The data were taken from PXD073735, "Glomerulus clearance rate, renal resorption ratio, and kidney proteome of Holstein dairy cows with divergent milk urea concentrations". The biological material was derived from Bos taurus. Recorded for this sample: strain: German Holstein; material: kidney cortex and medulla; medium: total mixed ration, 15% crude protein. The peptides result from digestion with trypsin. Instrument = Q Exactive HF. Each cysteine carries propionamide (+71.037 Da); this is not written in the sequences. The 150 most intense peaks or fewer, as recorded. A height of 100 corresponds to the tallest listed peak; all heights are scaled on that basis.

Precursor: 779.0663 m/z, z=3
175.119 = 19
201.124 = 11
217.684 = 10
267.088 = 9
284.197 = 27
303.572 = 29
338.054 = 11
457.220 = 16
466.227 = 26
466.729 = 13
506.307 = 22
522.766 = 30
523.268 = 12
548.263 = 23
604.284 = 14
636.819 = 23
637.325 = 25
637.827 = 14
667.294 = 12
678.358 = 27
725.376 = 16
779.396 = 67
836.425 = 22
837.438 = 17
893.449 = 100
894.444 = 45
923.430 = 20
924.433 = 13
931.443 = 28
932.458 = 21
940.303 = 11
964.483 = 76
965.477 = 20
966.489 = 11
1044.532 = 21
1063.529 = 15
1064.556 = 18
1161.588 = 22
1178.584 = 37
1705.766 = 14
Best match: M[Oxidation]RPFPGTQLLDVAGGTGDIAFR
ID confidence: confident
Explained intensity: 60%
Bonds covered: 11 of 21
Protein match: 2-methoxy-6-polyprenyl-1,4-benzoquinol methylase, mitochondrial (COQ5, Q0P5A2)
Taxon: Bos taurus
Measured neutral mass: 2334.177 Da
Fragment annotation: [(175.119, "y_1+"), (506.307, "y_4+"), (678.358, "y_6+"), (836.425, "y_8+"), (893.449, "y_9+"), (964.483, "y_10+"), (1178.584, "y_12+"), (548.263, "b_4+"), (931.443, "b_8+"), (466.227, "b_8++"), (1044.532, "b_9+"), (522.766, "b_9++"), (636.819, "b_11++"), (637.325, "y_13-H2O++"), (457.220, "b_8-H2O++"), (466.729, "b_8++ M+1"), (523.268, "b_9++ M+1"), (637.827, "y_13-H2O++ M+1"), (894.444, "y_9+ M+1")]